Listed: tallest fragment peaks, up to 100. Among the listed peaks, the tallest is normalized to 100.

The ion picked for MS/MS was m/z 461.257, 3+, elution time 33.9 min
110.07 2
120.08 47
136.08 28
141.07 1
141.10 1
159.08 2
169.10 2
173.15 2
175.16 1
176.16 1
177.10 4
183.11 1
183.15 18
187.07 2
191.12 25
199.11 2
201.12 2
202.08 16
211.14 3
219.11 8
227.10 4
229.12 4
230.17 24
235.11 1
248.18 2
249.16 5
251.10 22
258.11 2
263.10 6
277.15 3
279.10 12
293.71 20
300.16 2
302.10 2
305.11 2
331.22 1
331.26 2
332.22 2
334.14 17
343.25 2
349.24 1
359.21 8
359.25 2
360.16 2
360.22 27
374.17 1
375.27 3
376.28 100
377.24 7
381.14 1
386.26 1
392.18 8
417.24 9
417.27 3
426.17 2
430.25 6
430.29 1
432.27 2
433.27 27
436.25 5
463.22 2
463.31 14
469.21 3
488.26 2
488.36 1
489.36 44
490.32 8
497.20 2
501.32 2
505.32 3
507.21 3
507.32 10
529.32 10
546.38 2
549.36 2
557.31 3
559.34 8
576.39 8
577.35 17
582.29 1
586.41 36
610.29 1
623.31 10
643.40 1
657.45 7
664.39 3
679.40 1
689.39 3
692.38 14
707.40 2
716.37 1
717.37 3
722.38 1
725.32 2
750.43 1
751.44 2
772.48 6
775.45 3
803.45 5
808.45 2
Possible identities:
1. AFDYLDAPIK[+229.1629] 99%
Molecular formula: C63[13C]4H101N12[15N]O18 | Matched intensity: 61% | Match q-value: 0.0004
Peak annotations: y1 (376.28) | y2 (489.36) | y3 (586.41) | y3²⁺ (293.71) | y4 (657.45) | y5 (772.48) | b2 (219.11) | b3 (334.14) | b4 (497.20) | b5 (610.29) | b6 (725.32) | y1-NH3 (359.25) | a2 (191.12) | a4 (469.21) | a5 (582.29) | int(AP-CO) (141.10) | int(DA-CO) (159.08) | int(AP) (169.10) | int(PI-CO) (183.15) | int(DA) (187.07) | int(LD-CO) (201.12) | int(PI) (211.14) | int(LD) (229.12) | int(FD-CO) (235.11) | int(YL-CO) (249.16) | int(DY-CO) (251.10) | int(FD) (263.10) | int(YL) (277.15) | int(DY) (279.10) | int(LDA) (300.16) | int(DYL) (392.18) | int(FDY) (426.17) | int(YLDA) (463.22) | int(DYLD) (507.21) | Imm-F (120.08) | Imm-Y (136.08) | cleaved tag (230.17)

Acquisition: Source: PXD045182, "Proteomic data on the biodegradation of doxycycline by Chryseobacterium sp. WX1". Sample origin: Chryseobacterium sp. P567. Experimental condition: strain: WX1; material: cells; time: 24 h; medium: doxycycline degradation medium. Protease for the digest: trypsin. Fragmentation was carried out by HCD, with Orbitrap Exploris 480 as the instrument.